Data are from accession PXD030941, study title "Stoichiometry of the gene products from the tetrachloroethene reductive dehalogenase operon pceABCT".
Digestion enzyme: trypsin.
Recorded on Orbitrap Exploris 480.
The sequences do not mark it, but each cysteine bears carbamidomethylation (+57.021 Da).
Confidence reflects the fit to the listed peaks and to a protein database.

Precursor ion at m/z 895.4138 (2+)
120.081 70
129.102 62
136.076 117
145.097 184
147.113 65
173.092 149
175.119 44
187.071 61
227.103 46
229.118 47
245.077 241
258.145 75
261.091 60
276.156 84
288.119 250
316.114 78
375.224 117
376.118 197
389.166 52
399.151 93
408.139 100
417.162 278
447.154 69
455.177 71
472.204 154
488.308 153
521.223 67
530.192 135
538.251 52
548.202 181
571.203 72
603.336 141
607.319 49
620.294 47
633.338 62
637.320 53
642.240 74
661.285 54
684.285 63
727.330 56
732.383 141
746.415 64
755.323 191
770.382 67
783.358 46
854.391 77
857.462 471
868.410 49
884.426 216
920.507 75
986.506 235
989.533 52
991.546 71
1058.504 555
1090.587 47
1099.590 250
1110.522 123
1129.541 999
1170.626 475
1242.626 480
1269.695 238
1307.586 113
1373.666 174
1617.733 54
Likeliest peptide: TADEMIAYYEDLVEK (prob. 0.99)
Calculated monoisotopic mass: 1788.8128 Da | Matched intensity: 60% | Backbone bonds with an ion: 12 of 14 | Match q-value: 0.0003 | Neutral mass: 1788.813 Da
Assignments:
| m/z | ion |
|---|---|
| 129.102 | y1-18 |
| 136.076 | Y immonium |
| 145.097 | a2 |
| 147.113 | y1 |
| 173.092 | b2 |
| 187.071 | int(AD) |
| 229.118 | int(DL) |
| 245.077 | int(DE) |
| 258.145 | y2-18 |
| 261.091 | int(EM) |
| 276.156 | y2 |
| 288.119 | b3 |
| 316.114 | int(ADE) |
| 375.224 | y3 |
| 376.118 | int(DEM) |
| 389.166 | a4 |
| 399.151 | b4-18 |
| 408.139 | int(YED) |
| 417.162 | b4 |
| 447.154 | int(ADEM) |
| 488.308 | y4 |
| 521.223 | int(YEDL) |
| 530.192 | b5-18 |
| 548.202 | b5 |
| 571.203 | int(YYED) |
| 603.336 | y5 |
| 661.285 | b6 |
| 732.383 | y6 |
| 1058.504 | y8 |
| 1129.541 | y9 |
| 1242.626 | y10 |
| 1373.666 | y11 |
| 1617.733 | y13 |